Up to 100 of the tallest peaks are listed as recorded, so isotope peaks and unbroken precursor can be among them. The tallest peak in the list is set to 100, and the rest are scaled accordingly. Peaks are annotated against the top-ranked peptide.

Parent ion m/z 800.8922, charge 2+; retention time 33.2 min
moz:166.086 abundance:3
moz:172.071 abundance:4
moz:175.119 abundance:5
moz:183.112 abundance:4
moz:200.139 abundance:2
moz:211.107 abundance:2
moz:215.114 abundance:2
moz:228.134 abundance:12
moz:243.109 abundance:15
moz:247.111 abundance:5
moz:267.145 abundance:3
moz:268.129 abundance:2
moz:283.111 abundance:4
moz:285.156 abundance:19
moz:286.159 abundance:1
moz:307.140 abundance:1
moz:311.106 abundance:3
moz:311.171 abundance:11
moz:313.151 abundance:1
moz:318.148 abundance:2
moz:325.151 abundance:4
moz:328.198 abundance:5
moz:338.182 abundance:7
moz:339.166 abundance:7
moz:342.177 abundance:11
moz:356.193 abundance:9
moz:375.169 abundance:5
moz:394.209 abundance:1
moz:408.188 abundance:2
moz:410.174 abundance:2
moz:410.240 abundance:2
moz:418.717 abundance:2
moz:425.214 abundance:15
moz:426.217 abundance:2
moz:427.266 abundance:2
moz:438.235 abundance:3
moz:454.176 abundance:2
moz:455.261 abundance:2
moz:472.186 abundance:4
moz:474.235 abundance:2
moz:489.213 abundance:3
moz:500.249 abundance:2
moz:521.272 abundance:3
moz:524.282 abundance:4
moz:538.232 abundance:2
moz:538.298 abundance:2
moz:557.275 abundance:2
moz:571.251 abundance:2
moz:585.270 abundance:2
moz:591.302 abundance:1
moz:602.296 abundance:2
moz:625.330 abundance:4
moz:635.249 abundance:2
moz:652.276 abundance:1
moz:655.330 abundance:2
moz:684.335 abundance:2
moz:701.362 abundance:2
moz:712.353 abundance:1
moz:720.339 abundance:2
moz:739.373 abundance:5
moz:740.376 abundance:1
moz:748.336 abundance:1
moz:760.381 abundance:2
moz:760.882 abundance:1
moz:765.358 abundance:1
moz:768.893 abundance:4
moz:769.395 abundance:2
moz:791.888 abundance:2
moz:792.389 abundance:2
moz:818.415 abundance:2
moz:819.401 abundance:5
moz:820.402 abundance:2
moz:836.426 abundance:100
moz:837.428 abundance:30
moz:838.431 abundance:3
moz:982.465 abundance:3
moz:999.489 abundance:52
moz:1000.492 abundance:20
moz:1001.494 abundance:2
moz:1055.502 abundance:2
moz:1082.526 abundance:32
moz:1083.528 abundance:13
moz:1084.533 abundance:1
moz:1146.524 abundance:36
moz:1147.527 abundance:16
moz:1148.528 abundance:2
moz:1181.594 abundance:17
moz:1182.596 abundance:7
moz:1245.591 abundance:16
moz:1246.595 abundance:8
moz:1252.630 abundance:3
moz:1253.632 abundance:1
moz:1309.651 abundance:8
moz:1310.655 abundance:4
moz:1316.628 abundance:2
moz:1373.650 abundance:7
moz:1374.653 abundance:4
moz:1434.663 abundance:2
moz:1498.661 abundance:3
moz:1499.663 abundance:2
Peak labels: 836.426: y7; 999.489: y8; 1146.524: y9; 1082.526: y9-CH4SO; 837.428: y7 iso1; 1000.492: y8 iso1; 285.156: b3; 1181.594: y10-CH4SO; 1147.527: y9 iso1; 1245.591: y10; 425.214: y3; 243.109: int(NGA); 1083.528: y9-CH4SO iso1; 228.134: b2; 342.177: int(NGAV); 356.193: b4; 1246.595: y10 iso1; 1309.651: y12-CH4SO; 338.182: y2; 1182.596: y10-CH4SO iso1; 1373.650: y12; 339.166: b4-NH3; 247.111: int(VM[+15.9949]); 328.198: a4; 739.373: y6; 175.119: y1; 819.401: y7-NH3; 375.169: int(YPN); 1310.655: y12-CH4SO iso1; 283.111: int(M[+15.9949]Y-CO); 524.282: y4; 768.893: p-CH4SO++; 172.071: int(NG); 1374.653: y12 iso1; 625.330: y5; 1252.630: y11-CH4SO; 267.145: b3-H2O; 311.106: int(M[+15.9949]Y); 982.465: y8-NH3; 438.235: b5-NH3; 838.431: y7 iso2; 769.395: p-CH4SO++ iso1; 585.270: b6-NH3; 211.107: b2-NH3; 1316.628: y11; 318.148: int(AVM[+15.9949]); 500.249: y8++; 1148.528: y9 iso2; 538.298: b6-CH4SO; 426.217: y3 iso1; 455.261: b5; 418.717: y7++; 1001.494: y8 iso2; 818.415: y7-H2O; 427.266: a5; 410.174: int(VM[+15.9949]Y); 200.139: a2; 408.188: y3-NH3; 792.389: p-H2O++ iso1; 602.296: b6; 791.888: p-H2O++; 820.402: y7-NH3 iso1; 701.362: b7-CH4SO; 268.129: b3-NH3; 313.151: int(PNT); 1253.632: y11-CH4SO iso1; 286.159: b3 iso1; 765.358: b7; 1084.533: y9-CH4SO iso2; 740.376: y6 iso1; 748.336: b7-NH3
Top candidate: INGAVM[+15.9949]YPNTVSYR [secure, 99%]
PTMs: oxidation on M6
Molecular formula: C70H109N19O22S
Calculated monoisotopic mass: 1599.7715 Da
Share of listed intensity explained: 89%
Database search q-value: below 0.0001

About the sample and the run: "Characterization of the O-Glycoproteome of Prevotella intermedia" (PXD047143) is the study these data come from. The sample originates from Prevotella intermedia ATCC 25611 = DSM 20706. Experimental condition: strain: ATCC 25611. The enzyme used for digestion was trypsin. Measurements were performed with Orbitrap Fusion Lumos as the instrument.